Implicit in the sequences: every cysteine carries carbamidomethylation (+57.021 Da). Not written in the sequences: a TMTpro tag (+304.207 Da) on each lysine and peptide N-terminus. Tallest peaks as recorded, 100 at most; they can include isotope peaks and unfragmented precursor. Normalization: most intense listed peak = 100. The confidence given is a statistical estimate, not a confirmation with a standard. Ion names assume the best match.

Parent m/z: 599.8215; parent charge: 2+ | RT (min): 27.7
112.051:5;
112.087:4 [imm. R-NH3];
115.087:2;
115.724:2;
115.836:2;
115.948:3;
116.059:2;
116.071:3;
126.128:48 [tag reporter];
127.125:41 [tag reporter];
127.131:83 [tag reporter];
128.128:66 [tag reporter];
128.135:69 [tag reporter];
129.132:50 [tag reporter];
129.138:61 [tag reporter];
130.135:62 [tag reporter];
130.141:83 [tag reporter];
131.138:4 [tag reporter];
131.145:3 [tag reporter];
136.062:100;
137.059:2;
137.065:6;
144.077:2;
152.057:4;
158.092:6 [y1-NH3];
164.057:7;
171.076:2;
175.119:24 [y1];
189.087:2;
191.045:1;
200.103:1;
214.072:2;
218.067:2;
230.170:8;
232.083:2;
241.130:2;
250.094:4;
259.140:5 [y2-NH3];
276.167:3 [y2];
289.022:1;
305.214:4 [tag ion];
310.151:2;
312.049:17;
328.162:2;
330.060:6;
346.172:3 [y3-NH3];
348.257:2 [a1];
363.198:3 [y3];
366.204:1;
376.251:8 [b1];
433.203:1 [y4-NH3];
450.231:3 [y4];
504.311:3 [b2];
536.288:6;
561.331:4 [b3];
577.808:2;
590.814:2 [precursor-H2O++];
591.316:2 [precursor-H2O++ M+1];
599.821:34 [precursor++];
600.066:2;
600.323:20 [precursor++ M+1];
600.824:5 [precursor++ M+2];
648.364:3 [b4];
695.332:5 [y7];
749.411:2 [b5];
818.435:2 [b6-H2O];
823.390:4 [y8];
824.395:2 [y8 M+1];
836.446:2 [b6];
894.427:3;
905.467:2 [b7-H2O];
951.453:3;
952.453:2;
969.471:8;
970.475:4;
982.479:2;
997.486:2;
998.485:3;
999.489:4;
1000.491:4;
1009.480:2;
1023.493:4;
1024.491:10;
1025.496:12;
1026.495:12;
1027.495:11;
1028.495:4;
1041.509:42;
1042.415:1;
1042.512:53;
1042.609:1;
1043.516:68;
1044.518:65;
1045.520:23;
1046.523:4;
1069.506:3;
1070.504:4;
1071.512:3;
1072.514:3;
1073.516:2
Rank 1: AQGSTSSTR - very strong, 99%
Calculated monoisotopic mass: 1197.6274 Da | Matched intensity: 56% | Bonds covered: 8 of 8 | Protein: Tyrosine-protein phosphatase non-receptor type substrate 1 (SIRPA, P78324) | Taxon: Homo sapiens

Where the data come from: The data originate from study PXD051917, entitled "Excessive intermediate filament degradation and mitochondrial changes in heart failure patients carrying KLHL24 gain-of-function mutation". This one is from Homo sapiens. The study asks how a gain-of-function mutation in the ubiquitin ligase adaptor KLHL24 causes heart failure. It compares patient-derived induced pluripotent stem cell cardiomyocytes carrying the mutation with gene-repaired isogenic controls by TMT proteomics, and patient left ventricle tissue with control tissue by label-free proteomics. The digesting enzyme was trypsin. Measured on Orbitrap Exploris 480 (HCD).